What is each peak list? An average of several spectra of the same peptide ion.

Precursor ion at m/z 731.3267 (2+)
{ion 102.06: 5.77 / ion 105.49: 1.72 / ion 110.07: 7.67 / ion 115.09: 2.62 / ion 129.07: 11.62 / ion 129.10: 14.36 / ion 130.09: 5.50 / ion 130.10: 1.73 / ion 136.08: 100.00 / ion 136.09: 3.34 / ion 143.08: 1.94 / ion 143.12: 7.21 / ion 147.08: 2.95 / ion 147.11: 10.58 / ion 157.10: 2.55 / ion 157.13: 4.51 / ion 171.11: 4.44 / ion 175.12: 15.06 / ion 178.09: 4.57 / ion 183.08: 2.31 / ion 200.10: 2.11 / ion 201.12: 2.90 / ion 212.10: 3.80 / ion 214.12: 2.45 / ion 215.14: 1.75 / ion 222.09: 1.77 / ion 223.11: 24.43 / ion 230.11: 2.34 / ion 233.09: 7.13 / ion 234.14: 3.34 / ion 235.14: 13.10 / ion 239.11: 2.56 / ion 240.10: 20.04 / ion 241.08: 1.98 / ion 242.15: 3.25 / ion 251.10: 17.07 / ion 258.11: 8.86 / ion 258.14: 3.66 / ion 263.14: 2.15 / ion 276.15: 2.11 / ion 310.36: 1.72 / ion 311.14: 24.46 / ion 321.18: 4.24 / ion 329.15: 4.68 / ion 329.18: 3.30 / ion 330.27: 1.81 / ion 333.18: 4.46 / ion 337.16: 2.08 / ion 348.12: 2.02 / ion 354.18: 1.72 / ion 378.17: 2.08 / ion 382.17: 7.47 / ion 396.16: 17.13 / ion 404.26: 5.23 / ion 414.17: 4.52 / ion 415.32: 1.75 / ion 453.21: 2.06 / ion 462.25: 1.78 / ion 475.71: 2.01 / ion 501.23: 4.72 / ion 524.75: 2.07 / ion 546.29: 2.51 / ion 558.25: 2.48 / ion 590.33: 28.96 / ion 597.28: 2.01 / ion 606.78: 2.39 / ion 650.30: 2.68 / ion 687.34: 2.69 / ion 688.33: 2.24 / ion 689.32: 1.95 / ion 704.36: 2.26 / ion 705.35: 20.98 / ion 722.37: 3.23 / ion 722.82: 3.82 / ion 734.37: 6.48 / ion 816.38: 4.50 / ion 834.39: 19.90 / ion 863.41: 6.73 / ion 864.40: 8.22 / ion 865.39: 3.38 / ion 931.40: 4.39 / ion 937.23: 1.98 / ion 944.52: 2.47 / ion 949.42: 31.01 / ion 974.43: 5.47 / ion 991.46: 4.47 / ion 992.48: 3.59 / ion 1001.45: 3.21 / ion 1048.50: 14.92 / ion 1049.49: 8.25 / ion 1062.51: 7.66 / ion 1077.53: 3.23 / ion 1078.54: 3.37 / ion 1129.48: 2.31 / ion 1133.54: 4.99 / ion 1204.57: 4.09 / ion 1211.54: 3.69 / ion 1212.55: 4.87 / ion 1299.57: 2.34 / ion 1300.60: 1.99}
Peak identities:
immonium E: 102.06
immonium H: 110.07
y1-H2O: 129.10
y1-NH3: 130.09
a2: 143.12
y1: 147.11
b2: 171.11
b3: 242.15
y2-H2O: 258.14
y2: 276.15
b4: 329.18
y3: 333.18
b6: 597.28
y7-H2O: 687.34
y7-H2O isotope: 688.33
y7: 705.35
precursor-NH3²⁺: 722.82
b11: 1129.48
Best candidate: GIASMHC(cam)SAN(deam)VGEK
ID confidence: strong, 90%
PTMs: carbamidomethylation on C7 and deamidation on N10
Calculated mass: 1460.6388 Da
Backbone bonds with an ion: 8 of 13
Source protein: Phosphoenolpyruvate carboxykinase (ATP) (pckA, P22259)
Location: 227-240
Order taken from the database: G1-I2, M5-H6, S8-V11

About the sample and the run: The sample analysed here came from Escherichia coli. MS/MS fragmentation: HCD.